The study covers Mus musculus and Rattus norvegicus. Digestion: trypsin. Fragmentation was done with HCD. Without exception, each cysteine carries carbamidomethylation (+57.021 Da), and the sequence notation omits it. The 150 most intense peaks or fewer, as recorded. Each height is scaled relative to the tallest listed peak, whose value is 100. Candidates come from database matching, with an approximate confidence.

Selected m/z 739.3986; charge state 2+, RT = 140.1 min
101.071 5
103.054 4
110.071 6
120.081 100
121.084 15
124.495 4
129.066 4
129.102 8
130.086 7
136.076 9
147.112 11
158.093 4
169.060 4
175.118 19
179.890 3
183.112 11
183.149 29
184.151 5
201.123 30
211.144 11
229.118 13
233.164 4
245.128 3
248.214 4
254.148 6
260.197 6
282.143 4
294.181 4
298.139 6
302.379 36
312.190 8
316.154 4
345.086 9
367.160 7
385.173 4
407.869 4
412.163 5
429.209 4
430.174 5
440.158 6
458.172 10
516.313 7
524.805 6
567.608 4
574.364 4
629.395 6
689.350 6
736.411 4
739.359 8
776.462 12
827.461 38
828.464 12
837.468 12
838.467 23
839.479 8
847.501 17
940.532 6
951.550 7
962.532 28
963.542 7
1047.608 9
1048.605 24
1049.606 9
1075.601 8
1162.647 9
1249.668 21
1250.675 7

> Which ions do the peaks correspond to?
y1 = 175.118; y4 = 516.313; y5 = 629.395; y6 = 776.462; y7 = 847.501; y8 = 962.532; y9 = 1075.601; y10 = 1162.647; y11 = 1249.668; b2 = 229.118; b3 = 316.154; y1-NH3 = 158.093; b3-H2O = 298.139; b4-H2O = 385.173; a2 = 201.123; Imm-F = 120.081; Imm-F isotope = 121.084; y8 isotope = 963.542; y11 isotope = 1250.675

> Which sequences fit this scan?
EVSSLDAFLDLIR 99%

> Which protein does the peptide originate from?
Excitatory amino acid transporter 2 (Slc1a2, P43006, Mus musculus), residues 161 to 173; number of other genes with the same peptide: 4.